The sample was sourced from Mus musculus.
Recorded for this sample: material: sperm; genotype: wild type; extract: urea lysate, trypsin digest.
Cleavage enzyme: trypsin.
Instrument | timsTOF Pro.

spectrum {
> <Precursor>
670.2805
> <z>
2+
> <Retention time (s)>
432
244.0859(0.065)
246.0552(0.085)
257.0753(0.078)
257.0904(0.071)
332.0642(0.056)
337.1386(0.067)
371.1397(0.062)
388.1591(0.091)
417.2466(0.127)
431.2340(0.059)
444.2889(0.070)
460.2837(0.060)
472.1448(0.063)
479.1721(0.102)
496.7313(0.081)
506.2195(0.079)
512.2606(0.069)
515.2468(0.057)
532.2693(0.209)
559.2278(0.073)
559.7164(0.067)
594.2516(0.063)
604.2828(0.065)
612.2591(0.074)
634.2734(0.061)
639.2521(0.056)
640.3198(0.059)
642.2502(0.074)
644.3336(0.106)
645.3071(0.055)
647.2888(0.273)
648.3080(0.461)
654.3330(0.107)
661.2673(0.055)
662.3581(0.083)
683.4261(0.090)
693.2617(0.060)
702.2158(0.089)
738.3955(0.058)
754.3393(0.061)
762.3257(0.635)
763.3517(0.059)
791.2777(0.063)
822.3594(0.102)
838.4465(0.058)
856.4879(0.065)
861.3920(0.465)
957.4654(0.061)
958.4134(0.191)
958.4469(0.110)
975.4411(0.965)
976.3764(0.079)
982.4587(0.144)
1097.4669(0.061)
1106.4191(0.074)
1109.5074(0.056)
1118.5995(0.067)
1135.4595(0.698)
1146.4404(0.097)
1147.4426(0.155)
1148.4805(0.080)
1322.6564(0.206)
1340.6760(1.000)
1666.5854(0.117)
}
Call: (+57.02)-FC(+57.02)NVDDDELR - high
Mods: carbamidomethylation on the N-terminus and carbamidomethylation on C2; Chemical formula: C54H82N16O22S; Monoisotopic mass: 1338.5510 Da; Mass error: -3.4 ppm; Matched intensity: 46%; Cleavages seen: 7 of 9; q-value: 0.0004; From protein: Cullin-associated NEDD8-dissociated protein 1 (Cand1, Q6ZQ38)
Peak labels:
417.2466 y3+
532.2693 y4+
647.2888 y5+
762.3257 y6+
861.3920 y7+
975.4411 y8+
1135.4595 y9+
479.1721 b3+
693.2617 b5+
515.2468 y4-NH3+
958.4134 y8-NH3+
559.2278 y9-H2O++
559.7164 y9-NH3++
791.2777 b6-NH3+
1147.4426 b9-H2O+
337.1386 a2+
661.2673 precursor-H2O++